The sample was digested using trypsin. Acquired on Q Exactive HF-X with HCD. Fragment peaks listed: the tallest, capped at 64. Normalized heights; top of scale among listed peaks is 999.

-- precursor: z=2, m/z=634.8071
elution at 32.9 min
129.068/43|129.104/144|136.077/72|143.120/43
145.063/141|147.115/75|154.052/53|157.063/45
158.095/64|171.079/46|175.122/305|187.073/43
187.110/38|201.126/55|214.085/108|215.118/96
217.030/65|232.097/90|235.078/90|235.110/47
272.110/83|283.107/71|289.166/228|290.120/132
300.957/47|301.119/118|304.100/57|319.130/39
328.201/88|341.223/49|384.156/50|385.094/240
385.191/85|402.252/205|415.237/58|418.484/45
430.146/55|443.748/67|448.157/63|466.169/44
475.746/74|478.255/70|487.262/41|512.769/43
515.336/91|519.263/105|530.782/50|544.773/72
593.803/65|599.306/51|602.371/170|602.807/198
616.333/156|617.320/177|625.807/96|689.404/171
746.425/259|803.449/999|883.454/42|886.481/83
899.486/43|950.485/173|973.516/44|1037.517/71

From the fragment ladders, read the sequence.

Neutral precursor mass: 1267.600 Da, from m/z 634.8071 at charge 2+.

y ions, from the C-terminus, starting at water plus a proton (19.018):
y1 175.122: +156.104 = R
y2 289.166: +114.044 = N
y3 402.252: +113.086 = L/I
y4 515.336: +113.084 = L/I
y5 602.371: +87.035 = S
y6 689.404: +87.033 = S
y7 746.425: +57.021 = G
y8 803.449: +57.024 = G
y9 950.485: +147.036 = M(+15.99)
y10 1037.517: +87.032 = S
Last y ion to MH+: 231.09 = residues not identified by this step

Beginning at a proton (1.007), read the b ions from the N-terminus:
b2 145.063: +144.056 = a mass that would fit G + S
b3 232.097: +87.034 = S
b4 319.130: +87.033 = S
b5 466.169: +147.039 = M(+15.99)

Result: {144.056}SSM(+15.99)GGSSLLNR, incomplete where a mass is shown. Read L as L or I.

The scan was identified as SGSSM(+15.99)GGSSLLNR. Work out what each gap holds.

- SG: calculated 144.053, observed 144.056
Total: 1267.583 Da calculated, 1267.600 Da from the precursor.

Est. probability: 99%
Fragment ions:
mz,ion
145.063,b2
158.095,y1-NH3
175.122,y1
201.126,int(SL)
214.085,b3-H2O
232.097,b3
235.078,int(SM(+15.99))
289.166,y2
301.119,b4-H2O
319.130,b4
341.223,int(LLN)
402.252,y3
443.748,y9-CH4SO++
448.157,b5-H2O
466.169,b5
475.746,y9++
487.262,y10-CH4SO++
515.336,y4
519.263,y10++
602.371,y5
602.807,precursor-CH4SO++
625.807,precursor-H2O++
689.404,y6
746.425,y7
803.449,y8
886.481,y9-CH4SO
950.485,y9
973.516,y10-CH4SO
1037.517,y10